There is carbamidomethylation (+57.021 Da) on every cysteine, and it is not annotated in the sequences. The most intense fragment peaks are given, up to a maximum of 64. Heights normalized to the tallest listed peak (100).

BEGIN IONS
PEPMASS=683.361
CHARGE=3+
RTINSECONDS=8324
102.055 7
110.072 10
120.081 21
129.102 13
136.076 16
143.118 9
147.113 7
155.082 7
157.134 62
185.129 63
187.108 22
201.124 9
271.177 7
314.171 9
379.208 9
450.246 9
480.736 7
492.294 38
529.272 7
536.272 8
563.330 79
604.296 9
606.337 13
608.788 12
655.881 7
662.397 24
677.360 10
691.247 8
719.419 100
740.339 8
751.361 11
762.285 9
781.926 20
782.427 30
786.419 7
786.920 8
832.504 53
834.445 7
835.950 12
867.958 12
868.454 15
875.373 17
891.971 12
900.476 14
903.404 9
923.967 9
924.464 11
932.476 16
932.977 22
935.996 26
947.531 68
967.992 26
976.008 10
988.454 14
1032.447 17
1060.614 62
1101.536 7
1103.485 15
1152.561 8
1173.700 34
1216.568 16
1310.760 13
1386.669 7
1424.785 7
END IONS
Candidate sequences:
* IAEYM[Oxidation]NHLIDIGVAGFRI, 0.50
* IAEYM[Oxidation]NHLIDIGVAGFRL, 0.50
Mass alone cannot separate the I and L versions.
Fragment annotation (best match):
mz,ion
102.055,immonium E
110.072,immonium H
120.081,immonium F
136.076,immonium Y
157.134,a2
185.129,b2
271.177,y2-NH3
314.171,b3
492.294,y4
563.330,y5
608.788,b10 2+
655.881,y12 2+
662.397,y6
677.360,p-H2O 3+
719.419,y7
786.419,y14 2+
786.920,y14 2+ isotope
832.504,y8
835.950,y15-CH4SO 2+
867.958,y15 2+
868.454,y15 2+ isotope
875.373,b7
900.476,y16-CH4SO 2+
923.967,y16-NH3 2+
924.464,b8-CH4SO
932.476,y16 2+
932.977,y16 2+ isotope
935.996,y17-CH4SO 2+
947.531,y9
967.992,y17 2+
988.454,b8
1060.614,y10
1101.536,b9
1173.700,y11
1216.568,b10
1310.760,y12
1386.669,b12

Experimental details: The sample was sourced from Homo sapiens. Experimental condition: material: stimulated saliva; extract: LysC and trypsin digest; method: nano-LC C18 reversed phase, Q Exactive HF, top12 DDA HCD. Method used for fragmentation: HCD.